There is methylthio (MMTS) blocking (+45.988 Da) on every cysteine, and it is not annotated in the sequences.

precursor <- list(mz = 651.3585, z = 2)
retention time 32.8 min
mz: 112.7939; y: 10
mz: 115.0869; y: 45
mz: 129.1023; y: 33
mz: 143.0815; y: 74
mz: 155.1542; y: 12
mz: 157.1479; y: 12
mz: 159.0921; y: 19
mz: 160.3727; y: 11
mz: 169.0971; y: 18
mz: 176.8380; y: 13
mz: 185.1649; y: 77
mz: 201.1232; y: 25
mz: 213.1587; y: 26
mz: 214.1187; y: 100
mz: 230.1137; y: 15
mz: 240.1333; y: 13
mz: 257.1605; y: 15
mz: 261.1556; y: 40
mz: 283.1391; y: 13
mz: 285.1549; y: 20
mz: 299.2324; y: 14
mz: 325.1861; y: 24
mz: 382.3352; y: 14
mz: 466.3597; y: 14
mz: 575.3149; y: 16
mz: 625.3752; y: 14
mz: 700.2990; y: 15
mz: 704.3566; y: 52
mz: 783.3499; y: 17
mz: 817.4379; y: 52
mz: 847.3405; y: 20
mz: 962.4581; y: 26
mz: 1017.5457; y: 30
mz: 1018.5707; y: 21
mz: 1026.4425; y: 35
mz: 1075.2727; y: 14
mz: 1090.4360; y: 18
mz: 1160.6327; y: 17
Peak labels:
y2 +NK	261.1556
y5 +SQV	575.3149
y6 +E	704.3566
y7 +I	817.4379
b2 +AA	143.0815
b3 +A	214.1187
b4 +A	285.1549
y1-18	129.1023
a2	115.0869
a4	257.1605
internal SL	201.1232
internal AAS	230.1137
First choice: AAAASLIESQVNK
Probability correct: 99%
Monoisotopic mass: 1300.6987 Da | Precursor mass error: +2.9 ppm | Matched intensity: 48% | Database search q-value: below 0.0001 | Measured neutral mass: 1300.702 Da

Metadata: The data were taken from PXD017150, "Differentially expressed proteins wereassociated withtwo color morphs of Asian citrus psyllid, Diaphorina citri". The specimen is from Diaphorina citri. The study compares protein profiles of blue and non-blue (gray and yellow) color morphs of the Asian citrus psyllid, which differ in flight capacity and in how efficiently they transmit the Huanglongbing-associated bacterium. It also asks how infection with that bacterium changes the abundance of immunity-related proteins in each morph. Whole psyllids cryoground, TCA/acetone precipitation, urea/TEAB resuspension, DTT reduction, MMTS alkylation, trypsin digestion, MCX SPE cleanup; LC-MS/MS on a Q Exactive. Proteolysis: trypsin. Data acquired on Q Exactive.